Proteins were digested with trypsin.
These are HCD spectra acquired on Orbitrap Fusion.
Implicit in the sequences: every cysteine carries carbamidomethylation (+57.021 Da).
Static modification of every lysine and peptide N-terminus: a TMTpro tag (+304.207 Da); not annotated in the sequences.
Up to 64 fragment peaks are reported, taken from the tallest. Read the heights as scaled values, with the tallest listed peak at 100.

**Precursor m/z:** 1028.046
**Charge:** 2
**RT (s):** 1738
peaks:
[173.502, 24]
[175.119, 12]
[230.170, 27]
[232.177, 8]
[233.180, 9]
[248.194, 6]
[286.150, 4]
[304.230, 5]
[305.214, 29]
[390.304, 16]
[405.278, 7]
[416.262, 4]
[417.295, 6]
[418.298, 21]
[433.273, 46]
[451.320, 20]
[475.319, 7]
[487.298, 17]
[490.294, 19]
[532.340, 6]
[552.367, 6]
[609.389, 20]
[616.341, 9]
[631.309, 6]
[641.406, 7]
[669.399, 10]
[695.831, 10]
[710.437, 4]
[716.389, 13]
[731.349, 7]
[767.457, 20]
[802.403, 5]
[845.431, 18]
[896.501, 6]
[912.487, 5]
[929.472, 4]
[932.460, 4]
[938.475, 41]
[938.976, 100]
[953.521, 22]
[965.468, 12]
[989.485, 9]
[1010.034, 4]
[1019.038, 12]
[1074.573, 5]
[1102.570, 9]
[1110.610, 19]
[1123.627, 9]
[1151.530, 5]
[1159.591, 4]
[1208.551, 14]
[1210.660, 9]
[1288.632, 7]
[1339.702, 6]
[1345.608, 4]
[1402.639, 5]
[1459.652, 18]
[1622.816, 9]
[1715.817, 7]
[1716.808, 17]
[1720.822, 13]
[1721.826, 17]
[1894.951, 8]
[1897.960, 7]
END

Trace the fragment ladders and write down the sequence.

The 2+ precursor at m/z 1028.046 corresponds to a neutral mass of 2054.077 Da.

y series, read from the C-terminus, beginning at water plus a proton (19.018):
y1 451.320: +432.302 = K(+304.21)
y2 552.367: +101.047 = T
y3 609.389: +57.022 = G
y4 710.437: +101.048 = T
y5 767.457: +57.020 = G
y6 896.501: +129.044 = E
y7 953.521: +57.020 = G
y9 1123.627: +170.106 = perhaps A + V, or G + L/I (order unknown)
y10 1210.660: +87.033 = S
y11 1339.702: +129.042 = E
y ion 1622.816: +283.114 = perhaps P + W (order unknown)
Remainder from the last y ion to MH+: 432.27 = Q with the terminal +304.21

b ladder as read from the N-terminus, with a proton (1.007) as the base:
b1 433.273: +432.266 = Q with the terminal +304.21
b2 490.294: +57.021 = G
b4 716.389: +226.095 = perhaps E + P (order unknown)
b5 845.431: +129.042 = E
b6 932.460: +87.029 = S
b7 989.485: +57.025 = G
b8 1102.570: +113.085 = L/I
b9 1159.591: +57.021 = G
b10 1288.632: +129.041 = E

Partial sequence: QG<226.095>ESGLGEGTGTK. L is written for L/I.

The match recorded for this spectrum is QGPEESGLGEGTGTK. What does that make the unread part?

PE weighs 226.095, for the gap of 226.095.
Its calculated mass is 2054.078 Da, and the precursor gives 2054.077.

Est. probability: 99%
Peaks accounted for:
305.214 → whole tag
405.278 → a1
433.273 → b1
451.320 → y1
490.294 → b2
552.367 → y2
609.389 → y3
710.437 → y4
716.389 → b4
767.457 → y5
845.431 → b5
896.501 → y6
932.460 → b6
953.521 → y7
989.485 → b7
1019.038 → parent-H2O^2
1074.573 → a8
1102.570 → b8
1123.627 → y9
1159.591 → b9
1210.660 → y10
1288.632 → b10
1339.702 → y11
1622.816 → y14